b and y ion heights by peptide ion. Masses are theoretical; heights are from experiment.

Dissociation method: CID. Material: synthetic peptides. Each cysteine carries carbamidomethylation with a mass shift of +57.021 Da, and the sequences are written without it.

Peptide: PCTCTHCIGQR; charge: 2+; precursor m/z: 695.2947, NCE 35
258.091 28 b2
303.178 8 y2
359.138 14 b3
360.199 68 y3
385.690 16 y6++
473.283 51 y4
516.229 8 y8++
519.169 21 b4
566.753 38 y9++
608.239 5 b10++
620.217 15 b5
633.314 86 y5
646.768 99 y10++
757.276 47 b6
770.373 99 y6
871.420 45 y7
917.306 32 b7
1030.390 53 b8
1031.451 68 y8
1087.412 7 b9
1132.499 100 y9
1215.470 20 b10
1292.529 5 y10

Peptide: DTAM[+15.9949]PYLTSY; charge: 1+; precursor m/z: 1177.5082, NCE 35
435.154 5 b4
483.245 2 y4
695.271 14 b6
743.361 100 y6
808.355 69 b7
890.396 21 y7
909.402 59 b8
961.434 8 y8
996.434 49 b9

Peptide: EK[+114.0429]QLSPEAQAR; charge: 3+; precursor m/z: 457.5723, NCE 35
336.177 100 y6++
350.685 18 b5++
374.215 3 y3
379.693 9 y7++
399.211 1 b6++
436.235 3 y8++
445.252 42 y4
499.251 2 b8++
500.246 2 b3
574.294 3 y5
613.330 2 b4
671.347 43 y6
700.362 18 b5

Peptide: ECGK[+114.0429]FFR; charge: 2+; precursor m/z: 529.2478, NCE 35
175.119 34 y1
290.081 10 b2
295.124 7 b4++
322.187 47 y2
347.102 4 b3
356.200 7 y4++
368.658 4 b5++
384.711 25 y5++
442.192 7 b6++
464.727 17 y6++
469.256 100 y3
589.240 6 b4
711.394 8 y4
736.308 9 b5
768.415 49 y5
883.377 10 b6
928.446 5 y6

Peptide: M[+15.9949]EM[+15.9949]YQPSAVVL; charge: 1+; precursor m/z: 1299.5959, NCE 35
424.121 22 b3
585.361 81 y6
587.184 15 b4
713.419 11 y7
715.243 74 b5
876.483 7 y8
899.327 15 b7
970.365 59 b8
1023.518 7 y9
1069.433 100 b9
1152.561 11 y10
1168.501 74 b10

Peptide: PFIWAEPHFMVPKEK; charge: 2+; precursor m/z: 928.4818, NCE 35
276.155 2 y2
358.213 10 b3
404.250 2 y3
489.745 1 b8++
501.303 60 y4
544.292 6 b4
556.800 2 y9++
600.372 9 y5
615.329 16 b5
621.321 2 y10++
628.800 2 b10++
656.840 1 y11++
726.860 6 b12++
731.412 9 y6
744.372 35 b6
749.879 16 y12++
790.908 2 b13++
806.421 22 y13++
841.424 4 b7
855.429 22 b14++
878.480 11 y7
879.955 8 y14++
978.483 7 b8
1015.539 5 y8
1112.592 100 y9
1125.552 10 b9
1241.635 24 y10
1256.592 18 b10
1312.672 23 y11
1355.661 89 b11
1452.713 2 b12
1498.751 20 y12
1580.808 3 b13
1611.835 3 y13

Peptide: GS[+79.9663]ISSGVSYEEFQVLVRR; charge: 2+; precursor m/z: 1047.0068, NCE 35
331.220 5 y2
430.288 3 y3
543.373 5 y4
569.197 1 b6
588.330 5 y9++
642.441 4 y5
668.265 1 b7
669.862 9 y10++
713.378 44 y11++
755.297 2 b8
762.912 8 y12++
770.500 8 y6
791.423 43 y13++
834.939 44 y14++
878.455 71 y15++
917.568 35 y7
918.360 15 b9
934.997 100 y16++
959.951 8 b17++
1047.403 5 b10
1175.653 6 y9
1176.446 6 b11
1323.514 2 b12
1338.716 4 y10
1425.749 1 y11
1550.641 2 b14
1762.794 1 b16
1918.895 6 b17

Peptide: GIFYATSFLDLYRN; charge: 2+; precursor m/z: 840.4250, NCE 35
289.162 7 y2
452.225 13 y3
481.245 2 b4
552.282 5 b5
565.309 6 y4
653.329 4 b6
680.336 19 y5
681.838 8 y11++
740.361 5 b7
755.372 3 y12++
774.398 100 b13++
793.420 14 y6
887.430 3 b8
940.489 10 y7
1000.514 8 b9
1027.521 6 y8
1115.541 4 b10
1128.568 8 y9
1199.605 2 y10
1228.625 12 b11
1362.669 2 y11
1391.688 16 b12
1547.789 3 b13

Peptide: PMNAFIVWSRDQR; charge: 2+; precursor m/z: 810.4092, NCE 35
303.178 44 y2
343.143 3 b3
414.181 2 b4
418.204 1 y3
561.249 3 b5
601.811 1 b10++
639.341 2 y10++
661.338 2 y5
674.333 3 b6
696.363 4 y11++
761.883 2 y12++
773.401 3 b7
847.417 2 y6
946.485 2 y7
1059.569 2 y8
1202.614 2 b10
1317.641 100 b11
1445.699 3 b12

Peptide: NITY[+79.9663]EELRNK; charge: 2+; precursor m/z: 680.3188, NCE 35
228.134 7 b2
261.156 6 y2
329.182 3 b3
417.257 19 y3
516.232 6 y7++
530.341 16 y4
550.245 2 b8++
566.755 100 y8++
572.212 4 b4
607.266 2 b9++
623.297 20 y9++
659.383 14 y5
701.254 5 b5
788.426 21 y6
830.297 9 b6
943.381 6 b7
1031.456 23 y7
1099.482 27 b8
1132.503 73 y8
1213.525 10 b9